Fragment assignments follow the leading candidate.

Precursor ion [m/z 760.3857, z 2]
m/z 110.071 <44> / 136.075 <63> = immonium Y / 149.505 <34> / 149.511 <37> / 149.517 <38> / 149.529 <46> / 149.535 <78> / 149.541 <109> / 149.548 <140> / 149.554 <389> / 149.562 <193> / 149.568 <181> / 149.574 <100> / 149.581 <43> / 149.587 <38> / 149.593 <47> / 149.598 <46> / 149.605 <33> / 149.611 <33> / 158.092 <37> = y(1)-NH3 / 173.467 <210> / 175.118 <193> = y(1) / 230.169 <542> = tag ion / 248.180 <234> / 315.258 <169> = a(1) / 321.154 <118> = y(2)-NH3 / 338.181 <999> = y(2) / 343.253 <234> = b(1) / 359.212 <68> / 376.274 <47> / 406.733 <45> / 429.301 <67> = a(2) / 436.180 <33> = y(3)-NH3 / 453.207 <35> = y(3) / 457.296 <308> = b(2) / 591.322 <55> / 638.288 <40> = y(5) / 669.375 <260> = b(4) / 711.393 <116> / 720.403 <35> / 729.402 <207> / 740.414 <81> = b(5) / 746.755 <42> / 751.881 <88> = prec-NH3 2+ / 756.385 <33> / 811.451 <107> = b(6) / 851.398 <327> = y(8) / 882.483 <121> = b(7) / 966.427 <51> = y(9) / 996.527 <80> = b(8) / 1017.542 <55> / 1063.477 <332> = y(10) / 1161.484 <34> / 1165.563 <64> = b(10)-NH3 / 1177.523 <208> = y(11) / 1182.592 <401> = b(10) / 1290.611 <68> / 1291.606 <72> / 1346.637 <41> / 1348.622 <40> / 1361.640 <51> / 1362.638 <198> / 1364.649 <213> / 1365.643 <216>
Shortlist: {"(+229.16)-LNPDAAANADYR": "very strong"}
Elemental formula: C62[13C]4H103N18[15N]O22
Calculated mass: 1518.7630 Da
Precursor error: -4.0 ppm
Explained intensity: 57%
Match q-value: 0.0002
Protein: Xylanolytic transcriptional activator regulatory domain-containing protein (CTHT_0021590, G0S3K6)
Position in protein: 372-383
Taxon: Chaetomium thermophilum
Order not fixed by the main ion series: none

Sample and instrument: Taxonomy: Thermochaetoides thermophila. Mycelium ground in liquid nitrogen, phenol extraction, trypsin digestion, TMT-10plex labelling, high-pH reversed-phase fractionation; HILIC glycopeptide enrichment with PNGase F deglycosylation; nanoLC-MS/MS data-dependent acquisition on Orbitrap. The sample: strain: CGMCC 3.17990; material: mycelium; medium: CCM medium; time: 3 days growth; temperature: 30, 50 and 55 °C mixed in one TMT set; fraction: 10. The digest was prepared with trypsin. Measured on Q Exactive Plus (HCD).